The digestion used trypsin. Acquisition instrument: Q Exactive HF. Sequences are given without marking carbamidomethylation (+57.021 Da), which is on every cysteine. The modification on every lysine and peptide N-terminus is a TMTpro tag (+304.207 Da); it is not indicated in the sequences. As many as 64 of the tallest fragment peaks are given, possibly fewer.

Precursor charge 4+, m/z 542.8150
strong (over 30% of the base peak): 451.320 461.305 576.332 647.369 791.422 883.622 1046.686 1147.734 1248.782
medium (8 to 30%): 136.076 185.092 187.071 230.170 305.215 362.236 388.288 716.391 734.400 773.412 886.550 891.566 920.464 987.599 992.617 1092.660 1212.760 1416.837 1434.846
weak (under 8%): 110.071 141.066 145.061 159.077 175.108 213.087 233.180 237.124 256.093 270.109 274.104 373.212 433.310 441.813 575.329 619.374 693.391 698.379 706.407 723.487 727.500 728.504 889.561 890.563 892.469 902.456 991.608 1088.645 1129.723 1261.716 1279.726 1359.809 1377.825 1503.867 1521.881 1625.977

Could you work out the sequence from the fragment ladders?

From precursor m/z 542.8150 and charge 4+, the neutral mass comes to 2167.231 Da.

y series read C-terminus first; origin at water plus a proton (19.018):
y1 451.320: +432.302 = K(+304.21)
y2 883.622: +432.302 = K(+304.21)
y3 1046.686: +163.064 = Y
y4 1147.734: +101.048 = T
y5 1248.782: +101.048 = T
y6 1377.825: +129.043 = E
y7 1434.846: +57.021 = G
y8 1521.881: +87.035 = S
From the final y ion to the full peptide (MH+): 646.36 = an open gap

b ions read from the N-terminal end; the starting point is a proton (1.007):
b1 362.236: +361.229 = G with the terminal +304.21
b2 461.305: +99.069 = V
b3 576.332: +115.027 = D
b4 647.369: +71.037 = A
b5 734.400: +87.031 = S
b6 791.422: +57.022 = G
b7 920.464: +129.042 = E

The peptide comes out as GVDASGETTYKK, calculated mass 2167.231 Da.

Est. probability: 99%
Interpreted peaks:
b3	576.332
y3	1046.686
y2	883.622
y4	1147.734
y5	1248.782
b4	647.369
y1	451.320
b6	791.422
b2	461.305
b5	734.400
b5-18	716.391
b6-18	773.412
b7	920.464
b1	362.236
immonium Y	136.076
intact tag	305.215
int DA	187.071
y7	1434.846
y7-18	1416.837
y6	1377.825
int DAS-18	256.093
int AS-18	141.066
int AS	159.077
y8	1521.881
y8-18	1503.867
a4	619.374
a2	433.310
y6-18	1359.809
a5	706.407
a7	892.469
y4-18	1129.723
b7-18	902.456
int SG	145.061
int DAS	274.104